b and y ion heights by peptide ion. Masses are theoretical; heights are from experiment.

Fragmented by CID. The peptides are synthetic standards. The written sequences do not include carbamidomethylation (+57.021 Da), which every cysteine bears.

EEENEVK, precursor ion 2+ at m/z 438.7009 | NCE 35
1) 147.113:64% y1
2) 245.137:5% y4²⁺
3) 246.181:100% y2
4) 259.092:10% b2
5) 309.658:13% y5²⁺
6) 374.180:11% y6²⁺
7) 375.224:48% y3
8) 388.135:10% b3
9) 489.267:60% y4
10) 502.178:5% b4
11) 618.309:47% y5
12) 631.221:18% b5
13) 730.289:10% b6
14) 747.352:7% y6

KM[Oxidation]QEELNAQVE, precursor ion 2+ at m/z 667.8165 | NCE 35
1) 247.129:10% y2
2) 276.138:7% b2
3) 375.187:4% y3
4) 388.186:1% b6²⁺
5) 404.196:4% b3
6) 445.208:2% b7²⁺
7) 446.225:3% y4
8) 480.726:9% b8²⁺
9) 533.239:6% b4
10) 544.756:23% b9²⁺
11) 560.267:8% y5
12) 594.290:100% b10²⁺
13) 662.281:1% b5
14) 673.352:1% y6
15) 775.365:14% b6
16) 802.394:2% y7
17) 889.408:10% b7
18) 931.437:6% y8
19) 960.445:13% b8
20) 1059.495:26% y9
21) 1088.504:28% b9
22) 1187.573:6% b10
23) 1206.531:2% y10

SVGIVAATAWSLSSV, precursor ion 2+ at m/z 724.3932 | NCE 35
1) 244.129:8% b3
2) 292.150:29% y3
3) 357.213:24% b4
4) 405.234:8% y4
5) 456.282:24% b5
6) 492.266:73% y5
7) 527.319:15% b6
8) 598.356:33% b7
9) 678.346:100% y6
10) 699.404:50% b8
11) 749.383:39% y7
12) 770.441:28% b9
13) 850.430:56% y8
14) 921.468:32% y9
15) 956.520:98% b10
16) 992.505:42% y10
17) 1043.552:13% b11
18) 1091.573:26% y11
19) 1156.636:58% b12
20) 1204.657:3% y12
21) 1243.668:15% b13
22) 1261.679:2% y13
23) 1330.700:7% b14

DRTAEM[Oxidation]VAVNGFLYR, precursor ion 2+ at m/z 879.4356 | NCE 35
1) 272.135:5% b2
2) 338.182:6% y2
3) 373.183:8% b3
4) 410.187:6% b7²⁺
5) 444.220:6% b4
6) 451.266:6% y3
7) 470.256:9% y8²⁺
8) 495.240:3% b9²⁺
9) 552.261:6% b10²⁺
10) 573.263:26% b5
11) 593.308:3% y10²⁺
12) 598.335:9% y4
13) 654.306:8% b12²⁺
14) 655.356:14% y5
15) 657.829:5% y11²⁺
16) 693.348:6% y12²⁺
17) 720.298:3% b6
18) 743.872:22% y13²⁺
19) 769.399:21% y6
20) 792.380:12% b14²⁺
21) 819.367:13% b7
22) 821.922:100% y14²⁺
23) 868.468:12% y7
24) 890.404:3% b8
25) 939.505:10% y8
26) 989.472:7% b9
27) 1038.573:10% y9
28) 1103.515:7% b10
29) 1160.536:7% b11
30) 1185.609:14% y10
31) 1307.605:7% b12
32) 1314.651:2% y11
33) 1385.688:2% y12
34) 1420.689:4% b13
35) 1486.736:4% y13
36) 1583.752:10% b14

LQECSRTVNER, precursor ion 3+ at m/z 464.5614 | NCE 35
1) 175.119:1% y1
2) 242.150:8% b2
3) 259.140:1% y4²⁺
4) 304.162:1% y2
5) 309.664:1% y5²⁺
6) 371.193:1% b3
7) 387.682:2% b6²⁺
8) 387.714:2% y6²⁺
9) 418.204:3% y3
10) 431.230:1% y7²⁺
11) 438.206:1% b7²⁺
12) 487.740:1% b8²⁺
13) 511.246:10% y8²⁺
14) 517.273:1% y4
15) 531.223:1% b4
16) 544.761:1% b9²⁺
17) 575.767:100% y9²⁺
18) 609.283:2% b10²⁺
19) 618.255:1% b5
20) 618.321:1% y5
21) 639.796:20% y10²⁺
22) 774.356:1% b6
23) 774.422:1% y6
24) 861.454:1% y7
25) 875.404:1% b7
26) 974.472:1% b8
27) 1088.515:1% b9

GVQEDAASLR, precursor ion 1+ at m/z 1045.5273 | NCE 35
1) 375.235:2% y3
2) 414.198:1% b4
3) 446.272:2% y4
4) 517.309:100% y5
5) 529.225:1% b5
6) 600.262:4% b6
7) 632.336:25% y6
8) 671.299:5% b7
9) 758.332:3% b8
10) 761.379:2% y7
11) 871.416:2% b9
12) 889.437:3% y8
13) 988.506:1% y9

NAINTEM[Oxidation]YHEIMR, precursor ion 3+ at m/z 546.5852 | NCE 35
1) 153.583:1% y2²⁺
2) 175.119:1% y1
3) 186.087:5% b2
4) 210.125:1% y3²⁺
5) 299.171:9% b3
6) 306.159:1% y2
7) 343.176:1% y5²⁺
8) 413.214:1% b4
9) 419.243:1% y3
10) 498.225:2% y7²⁺
11) 514.262:1% b5
12) 562.747:2% y8²⁺
13) 610.256:1% b10²⁺
14) 613.271:7% y9²⁺
15) 643.305:1% b6
16) 666.798:1% b11²⁺
17) 670.292:70% y10²⁺
18) 685.345:1% y5
19) 726.834:100% y11²⁺
20) 732.318:1% b12²⁺
21) 762.353:5% y12²⁺
22) 790.340:1% b7
23) 848.408:1% y6
24) 953.403:1% b8
25) 995.444:1% y7
26) 1124.486:1% y8
27) 1225.534:1% y9

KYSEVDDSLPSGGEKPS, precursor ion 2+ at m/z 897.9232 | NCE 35
1) 292.166:3% b2
2) 331.198:7% y3
3) 379.198:2% b3
4) 460.240:2% y4
5) 508.240:2% b4
6) 517.262:1% y5
7) 537.259:1% y11²⁺
8) 574.283:5% y6
9) 607.309:9% b5
10) 611.285:1% b11²⁺
11) 644.307:1% y13²⁺
12) 661.315:5% y7
13) 668.307:1% b13²⁺
14) 722.336:30% b6
15) 732.828:1% b14²⁺
16) 752.344:1% y15²⁺
17) 758.368:95% y8
18) 796.876:6% b15²⁺
19) 833.876:7% y16²⁺
20) 837.362:42% b7
21) 845.402:14% b16²⁺
22) 871.452:15% y9
23) 924.395:6% b8
24) 958.484:43% y10
25) 1037.479:100% b9
26) 1073.511:34% y11
27) 1134.531:3% b10
28) 1188.538:32% y12
29) 1221.563:5% b11
30) 1278.585:5% b12
31) 1287.606:14% y13
32) 1335.606:4% b13
33) 1416.649:5% y14
34) 1464.649:31% b14
35) 1503.681:15% y15
36) 1592.744:15% b15
37) 1666.744:10% y16

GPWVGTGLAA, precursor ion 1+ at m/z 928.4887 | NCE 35
1) 274.176:1% y3
2) 331.198:1% y4
3) 341.161:4% b3
4) 432.245:2% y5
5) 440.229:7% b4
6) 489.267:16% y6
7) 497.251:6% b5
8) 588.335:19% y7
9) 598.298:8% b6
10) 655.320:9% b7
11) 768.404:47% b8
12) 774.414:7% y8
13) 839.441:100% b9
14) 871.467:1% y9

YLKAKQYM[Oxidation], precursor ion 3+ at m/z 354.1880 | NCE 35
1) 166.053:9% y1
2) 203.128:1% b3²⁺
3) 238.647:1% b4²⁺
4) 277.155:8% b2
5) 293.139:1% y4²⁺
6) 302.694:2% b5²⁺
7) 329.117:7% y2
8) 366.724:2% b6²⁺
9) 392.705:52% y6²⁺
10) 405.250:1% b3
11) 448.255:11% b7²⁺
12) 449.247:100% y7²⁺
13) 457.175:12% y3
14) 476.287:1% b4
15) 585.270:1% y4
16) 604.382:1% b5
17) 656.307:4% y5
18) 732.440:1% b6
19) 784.402:1% y6

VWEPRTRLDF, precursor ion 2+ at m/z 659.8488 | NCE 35
1) 281.113:1% y2
2) 286.155:6% b2
3) 326.177:1% y5²⁺
4) 385.203:1% b6²⁺
5) 394.197:1% y3
6) 415.198:2% b3
7) 452.754:42% y7²⁺
8) 463.254:7% b7²⁺
9) 512.250:2% b4
10) 517.275:2% y8²⁺
11) 519.796:3% b8²⁺
12) 550.298:1% y4
13) 577.309:100% b9²⁺
14) 610.315:2% y9²⁺
15) 651.346:6% y5
16) 668.352:1% b5
17) 769.399:1% b6
18) 904.500:1% y7
19) 925.500:1% b7
20) 1033.542:1% y8
21) 1038.584:1% b8
22) 1153.611:1% b9

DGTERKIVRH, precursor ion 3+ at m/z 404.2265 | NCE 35
1) 156.077:15% y1
2) 173.056:6% b2
3) 206.127:2% y3²⁺
4) 262.669:40% y4²⁺
5) 274.103:14% b3
6) 280.127:1% b5²⁺
7) 312.178:10% y2
8) 326.716:18% y5²⁺
9) 344.175:10% b6²⁺
10) 404.767:5% y6²⁺
11) 411.246:50% y3
12) 450.251:2% b8²⁺
13) 469.288:36% y7²⁺
14) 519.812:65% y8²⁺
15) 524.330:31% y4
16) 528.301:100% b9²⁺
17) 548.323:34% y9²⁺
18) 559.247:3% b5
19) 652.425:2% y5
20) 687.342:15% b6
21) 800.426:1% b7
22) 899.495:1% b8

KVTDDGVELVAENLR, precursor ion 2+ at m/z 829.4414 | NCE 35
1) 288.203:4% y2
2) 329.218:5% b3
3) 358.185:1% b7²⁺
4) 402.246:16% y3
5) 422.706:1% b8²⁺
6) 444.245:25% b4
7) 472.264:2% y8²⁺
8) 479.248:1% b9²⁺
9) 531.289:20% y4
10) 550.309:1% y10²⁺
11) 559.272:41% b5
12) 564.301:1% b11²⁺
13) 602.326:74% y5
14) 616.294:6% b6
15) 665.336:2% y12²⁺
16) 701.394:45% y6
17) 715.362:30% b7
18) 742.386:2% b14²⁺
19) 765.394:15% y14²⁺
20) 814.478:50% y7
21) 844.405:10% b8
22) 943.521:76% y8
23) 957.489:18% b9
24) 1042.589:13% y9
25) 1056.557:36% b10
26) 1099.611:100% y10
27) 1127.594:10% b11
28) 1214.638:52% y11
29) 1256.637:7% b12
30) 1329.664:13% y12
31) 1370.680:2% b13
32) 1430.712:46% y13
33) 1483.764:5% b14
34) 1529.781:11% y14

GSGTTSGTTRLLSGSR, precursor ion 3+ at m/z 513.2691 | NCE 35
1) 145.061:1% b2
2) 175.119:1% y1
3) 202.082:1% b3
4) 260.148:1% y5²⁺
5) 262.151:1% y2
6) 303.130:9% b4
7) 319.172:8% y3
8) 394.741:4% y7²⁺
9) 404.178:6% b5
10) 406.204:33% y4
11) 445.264:6% y8²⁺
12) 453.717:24% b10²⁺
13) 491.210:23% b6
14) 495.788:27% y9²⁺
15) 510.259:1% b11²⁺
16) 519.289:10% y5
17) 524.299:43% y10²⁺
18) 566.801:34% b12²⁺
19) 567.815:63% y11²⁺
20) 610.318:11% b13²⁺
21) 618.339:86% y12²⁺
22) 632.373:10% y6
23) 638.828:1% b14²⁺
24) 649.279:2% b8
25) 668.863:25% y13²⁺
26) 682.344:2% b15²⁺
27) 697.373:100% y14²⁺
28) 740.889:1% y15²⁺
29) 750.326:1% b9
30) 788.474:1% y7
31) 889.521:1% y8
32) 906.428:1% b10
33) 1019.512:1% b11
34) 1132.596:1% b12
35) 1134.623:1% y11